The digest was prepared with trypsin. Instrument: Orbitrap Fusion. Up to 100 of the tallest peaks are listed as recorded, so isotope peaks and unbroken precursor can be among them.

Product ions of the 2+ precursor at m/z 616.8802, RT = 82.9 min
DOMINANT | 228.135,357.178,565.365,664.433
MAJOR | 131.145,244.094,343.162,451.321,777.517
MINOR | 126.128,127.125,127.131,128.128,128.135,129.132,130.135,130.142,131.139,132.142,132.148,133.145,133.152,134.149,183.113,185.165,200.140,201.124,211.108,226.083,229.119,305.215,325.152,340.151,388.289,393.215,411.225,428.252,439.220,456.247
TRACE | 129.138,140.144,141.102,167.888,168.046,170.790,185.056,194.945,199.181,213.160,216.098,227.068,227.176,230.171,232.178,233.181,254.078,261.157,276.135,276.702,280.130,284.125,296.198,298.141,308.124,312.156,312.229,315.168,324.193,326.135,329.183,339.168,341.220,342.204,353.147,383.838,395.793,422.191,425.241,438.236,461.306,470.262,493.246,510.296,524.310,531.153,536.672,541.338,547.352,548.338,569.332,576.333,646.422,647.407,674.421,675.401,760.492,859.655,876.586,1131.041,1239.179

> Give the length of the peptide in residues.
Peptide length = 8 residues.

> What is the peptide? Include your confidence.
LNEVIVNK[+304.2071], probability 99%

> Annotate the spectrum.
228.135 b2, 357.178 b3, 565.365 y2, 664.433 y3, 131.145 tag reporter, 451.321 y1, 244.094 internal NE, 777.517 y4, 343.162 internal NEV, 340.151 b3-NH3, 130.142 tag reporter, 132.142 tag reporter, 211.108 b2-NH3, 456.247 b4, 127.131 tag reporter, 132.148 tag reporter, 129.132 tag reporter, 134.149 tag reporter, 126.128 tag reporter, 130.135 tag reporter, 128.128 tag reporter, 439.220 b4-NH3, 131.139 tag reporter, 133.145 tag reporter, 305.215 tag ion, 325.152 internal NEV-H2O, 226.083 internal NE-H2O, 127.125 tag reporter, 133.152 tag reporter, 185.165 internal VI-CO, 128.135 tag reporter, 229.119 internal EV, 201.124 internal EV-CO, 200.140 a2, 428.252 a4, 213.160 internal VI, 548.338 y2-NH3, 329.183 a3, 342.204 internal EVI, 876.586 y5, 647.407 y3-NH3, 129.138 tag reporter, 324.193 internal EVI-H2O, 216.098 internal NE-CO, 760.492 y4-NH3, 339.168 b3-H2O, 646.422 y3-H2O, 547.352 y2-H2O, 438.236 b4-H2O, 569.332 b5, 541.338 a5, 312.229 internal VIV

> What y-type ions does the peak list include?
y1, y2, y3, y4 and y5.

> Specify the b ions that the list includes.
b2, b3, b4 and b5.

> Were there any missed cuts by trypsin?
None were missed.

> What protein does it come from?
Solute carrier family 12 member 6 (Slc12a6, Q924N4), residues 1090 to 1097 (other genes whose proteins hold it: 2).